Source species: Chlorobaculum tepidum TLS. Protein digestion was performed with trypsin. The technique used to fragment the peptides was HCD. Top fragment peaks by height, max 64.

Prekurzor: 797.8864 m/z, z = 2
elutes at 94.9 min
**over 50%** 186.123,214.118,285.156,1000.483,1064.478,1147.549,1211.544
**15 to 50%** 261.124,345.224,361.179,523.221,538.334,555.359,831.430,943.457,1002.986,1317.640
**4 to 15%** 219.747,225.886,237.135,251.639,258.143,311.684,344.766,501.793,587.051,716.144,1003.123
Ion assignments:
345.224 → y3 +AVR
1064.478 → y11
1211.544 → y12 +F
214.118 → b2 +NV
285.156 → b3 +A
943.457 → y10-CH4SO
1000.483 → y11-CH4SO
1147.549 → y12-CH4SO
186.123 → a2
Assignment: NVAVFGGGNTAM[Oxidation]DAVR (prob. 0.90)
Chemical formula: C66H107N21O23S | Monoisotopic mass: 1593.7569 Da | Mass error: +0.8 ppm | Explained intensity: 65% | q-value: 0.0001 | Precursor neutral mass: 1593.758 Da | Order not fixed by the main ion series: N1-V2, G6-D13, A14-R16